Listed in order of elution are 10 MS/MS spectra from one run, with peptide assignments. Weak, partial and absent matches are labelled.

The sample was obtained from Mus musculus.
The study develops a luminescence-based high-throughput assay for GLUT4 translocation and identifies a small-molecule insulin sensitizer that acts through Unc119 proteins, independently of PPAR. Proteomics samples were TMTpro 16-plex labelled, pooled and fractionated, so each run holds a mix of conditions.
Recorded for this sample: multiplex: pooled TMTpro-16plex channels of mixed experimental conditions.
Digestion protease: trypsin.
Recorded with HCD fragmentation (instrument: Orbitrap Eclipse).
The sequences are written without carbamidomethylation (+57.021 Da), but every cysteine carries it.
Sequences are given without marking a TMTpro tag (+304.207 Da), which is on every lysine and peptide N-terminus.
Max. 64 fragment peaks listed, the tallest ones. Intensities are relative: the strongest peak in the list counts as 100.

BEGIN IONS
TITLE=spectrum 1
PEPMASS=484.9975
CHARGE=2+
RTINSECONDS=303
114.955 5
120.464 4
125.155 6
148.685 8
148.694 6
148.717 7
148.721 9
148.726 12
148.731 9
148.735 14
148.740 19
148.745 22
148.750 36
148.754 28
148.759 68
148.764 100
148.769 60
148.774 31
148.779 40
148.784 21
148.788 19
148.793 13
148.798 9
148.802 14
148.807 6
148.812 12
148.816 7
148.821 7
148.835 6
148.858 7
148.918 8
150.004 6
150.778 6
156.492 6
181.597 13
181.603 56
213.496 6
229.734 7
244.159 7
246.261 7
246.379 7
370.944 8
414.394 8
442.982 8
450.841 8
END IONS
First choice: no confident match

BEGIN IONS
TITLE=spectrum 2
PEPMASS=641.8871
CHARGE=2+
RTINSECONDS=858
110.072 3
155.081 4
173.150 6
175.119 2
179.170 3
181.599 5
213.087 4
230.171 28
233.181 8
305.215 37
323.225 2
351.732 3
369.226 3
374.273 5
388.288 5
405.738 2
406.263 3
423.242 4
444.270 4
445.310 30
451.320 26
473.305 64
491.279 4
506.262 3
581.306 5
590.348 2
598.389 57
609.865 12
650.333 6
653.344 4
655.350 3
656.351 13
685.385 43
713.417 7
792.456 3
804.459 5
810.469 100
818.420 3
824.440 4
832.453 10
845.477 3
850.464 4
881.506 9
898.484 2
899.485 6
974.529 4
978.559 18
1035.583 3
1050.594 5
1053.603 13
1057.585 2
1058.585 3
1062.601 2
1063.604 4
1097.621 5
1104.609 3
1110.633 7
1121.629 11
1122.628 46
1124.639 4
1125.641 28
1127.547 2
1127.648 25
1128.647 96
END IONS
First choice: unidentified

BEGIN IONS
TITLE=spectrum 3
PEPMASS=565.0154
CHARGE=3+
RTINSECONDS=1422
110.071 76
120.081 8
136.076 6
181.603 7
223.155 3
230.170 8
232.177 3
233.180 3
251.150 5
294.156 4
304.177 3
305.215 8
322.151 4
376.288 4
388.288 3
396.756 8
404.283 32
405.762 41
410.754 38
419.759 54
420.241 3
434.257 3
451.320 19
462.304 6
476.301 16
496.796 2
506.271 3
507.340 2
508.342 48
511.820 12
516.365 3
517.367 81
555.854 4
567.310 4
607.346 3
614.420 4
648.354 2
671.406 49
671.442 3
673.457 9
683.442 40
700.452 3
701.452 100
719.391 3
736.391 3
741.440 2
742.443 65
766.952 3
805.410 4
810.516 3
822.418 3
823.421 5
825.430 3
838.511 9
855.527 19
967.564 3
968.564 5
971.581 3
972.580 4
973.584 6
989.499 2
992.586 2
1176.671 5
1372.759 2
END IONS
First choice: unknown

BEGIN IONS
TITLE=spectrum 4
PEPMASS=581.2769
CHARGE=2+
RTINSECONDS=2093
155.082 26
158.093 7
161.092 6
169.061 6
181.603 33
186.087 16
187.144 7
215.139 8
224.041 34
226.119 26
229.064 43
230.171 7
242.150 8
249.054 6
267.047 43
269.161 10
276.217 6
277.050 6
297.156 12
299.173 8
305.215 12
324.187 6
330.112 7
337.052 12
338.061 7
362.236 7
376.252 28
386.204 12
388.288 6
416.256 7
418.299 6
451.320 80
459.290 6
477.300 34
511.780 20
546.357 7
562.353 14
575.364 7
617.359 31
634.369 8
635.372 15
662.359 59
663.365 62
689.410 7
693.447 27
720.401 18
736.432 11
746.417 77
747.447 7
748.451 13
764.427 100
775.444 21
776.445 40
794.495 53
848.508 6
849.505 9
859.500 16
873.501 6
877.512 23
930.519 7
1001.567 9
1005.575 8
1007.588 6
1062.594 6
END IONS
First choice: unknown

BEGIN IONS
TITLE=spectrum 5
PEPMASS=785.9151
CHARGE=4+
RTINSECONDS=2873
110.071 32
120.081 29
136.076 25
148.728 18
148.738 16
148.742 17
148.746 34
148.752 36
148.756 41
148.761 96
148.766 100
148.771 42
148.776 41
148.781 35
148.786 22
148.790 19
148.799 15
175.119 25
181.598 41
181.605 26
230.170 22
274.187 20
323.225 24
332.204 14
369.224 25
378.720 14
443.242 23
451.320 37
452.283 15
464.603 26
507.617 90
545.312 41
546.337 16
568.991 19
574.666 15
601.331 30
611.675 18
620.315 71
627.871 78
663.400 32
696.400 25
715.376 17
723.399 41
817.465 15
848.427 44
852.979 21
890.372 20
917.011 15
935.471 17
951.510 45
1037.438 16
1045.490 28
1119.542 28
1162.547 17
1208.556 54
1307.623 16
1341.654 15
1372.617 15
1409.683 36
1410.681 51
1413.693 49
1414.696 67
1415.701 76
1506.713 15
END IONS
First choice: no reliable match

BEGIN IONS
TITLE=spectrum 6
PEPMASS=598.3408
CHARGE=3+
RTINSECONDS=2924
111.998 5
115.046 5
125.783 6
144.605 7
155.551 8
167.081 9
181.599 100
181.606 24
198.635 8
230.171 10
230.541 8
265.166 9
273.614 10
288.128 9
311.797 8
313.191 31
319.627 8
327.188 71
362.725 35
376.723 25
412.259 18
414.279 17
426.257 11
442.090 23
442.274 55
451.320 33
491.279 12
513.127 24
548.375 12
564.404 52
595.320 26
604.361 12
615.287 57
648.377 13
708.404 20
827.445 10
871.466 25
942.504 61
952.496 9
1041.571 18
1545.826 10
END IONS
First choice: HPNVVAYIGSYLR
Assignment confidence: 0.99
Modifications: only the fixed ones
Fragment ions: 144.605: y2++, 595.320: y5, 708.404: y6, 871.466: y7, 942.504: y8, 1041.571: y9, 442.274: b1, 327.188: b3++, 376.723: b4++, 426.257: b5++, 414.279: a1

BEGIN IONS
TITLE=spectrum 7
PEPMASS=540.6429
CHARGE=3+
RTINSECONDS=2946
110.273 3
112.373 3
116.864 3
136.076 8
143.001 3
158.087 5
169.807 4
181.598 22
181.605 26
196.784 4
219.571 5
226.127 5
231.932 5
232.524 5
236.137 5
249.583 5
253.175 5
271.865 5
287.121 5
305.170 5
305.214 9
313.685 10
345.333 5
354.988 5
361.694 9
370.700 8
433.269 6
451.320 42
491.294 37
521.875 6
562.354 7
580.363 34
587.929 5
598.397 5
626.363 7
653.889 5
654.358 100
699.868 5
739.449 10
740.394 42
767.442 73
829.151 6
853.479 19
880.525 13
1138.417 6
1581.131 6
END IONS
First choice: WYILCEK
Assignment confidence: 0.95
Modifications: only the fixed ones
Fragment ions: 451.320: y1, 580.363: y2, 740.394: y3, 370.700: y3++, 853.479: y4, 491.294: b1, 654.358: b2, 767.442: b3, 880.525: b4, 562.354: y2-H2O, 361.694: y3-H2O++, 626.363: a2, 739.449: a3, 136.076: imm(Y), 305.214: intact tag

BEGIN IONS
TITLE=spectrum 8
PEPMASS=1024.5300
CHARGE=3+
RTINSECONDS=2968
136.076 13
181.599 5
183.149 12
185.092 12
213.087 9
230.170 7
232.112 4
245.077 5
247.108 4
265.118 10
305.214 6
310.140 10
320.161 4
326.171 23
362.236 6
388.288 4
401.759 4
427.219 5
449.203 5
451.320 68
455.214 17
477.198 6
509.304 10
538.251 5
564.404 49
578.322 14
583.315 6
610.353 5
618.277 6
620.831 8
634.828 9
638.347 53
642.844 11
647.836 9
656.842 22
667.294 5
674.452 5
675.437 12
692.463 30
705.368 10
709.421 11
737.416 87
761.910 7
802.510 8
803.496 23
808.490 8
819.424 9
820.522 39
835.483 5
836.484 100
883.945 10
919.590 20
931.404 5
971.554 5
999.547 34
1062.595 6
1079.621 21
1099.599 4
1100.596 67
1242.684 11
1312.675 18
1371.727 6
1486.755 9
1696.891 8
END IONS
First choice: no peptide assigned

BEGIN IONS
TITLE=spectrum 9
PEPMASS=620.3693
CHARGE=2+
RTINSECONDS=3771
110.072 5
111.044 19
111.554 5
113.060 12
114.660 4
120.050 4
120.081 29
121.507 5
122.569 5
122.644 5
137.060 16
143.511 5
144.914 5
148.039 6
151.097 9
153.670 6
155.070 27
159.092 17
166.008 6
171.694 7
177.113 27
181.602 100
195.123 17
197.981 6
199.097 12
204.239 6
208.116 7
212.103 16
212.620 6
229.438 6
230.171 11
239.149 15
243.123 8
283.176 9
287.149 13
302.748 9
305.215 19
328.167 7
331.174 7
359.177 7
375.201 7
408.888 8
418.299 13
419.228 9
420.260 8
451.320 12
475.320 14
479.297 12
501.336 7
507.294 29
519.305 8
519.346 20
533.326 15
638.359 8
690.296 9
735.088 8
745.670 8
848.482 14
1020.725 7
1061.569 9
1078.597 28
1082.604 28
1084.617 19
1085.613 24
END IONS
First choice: not identified

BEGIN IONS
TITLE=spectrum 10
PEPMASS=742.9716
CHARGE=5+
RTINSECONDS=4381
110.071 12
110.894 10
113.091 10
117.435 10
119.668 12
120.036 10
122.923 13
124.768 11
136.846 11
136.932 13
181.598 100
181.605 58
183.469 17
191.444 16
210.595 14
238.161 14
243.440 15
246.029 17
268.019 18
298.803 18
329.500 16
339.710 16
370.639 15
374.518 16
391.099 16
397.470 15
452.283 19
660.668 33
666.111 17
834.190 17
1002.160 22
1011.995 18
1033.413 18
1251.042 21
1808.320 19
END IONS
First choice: unidentified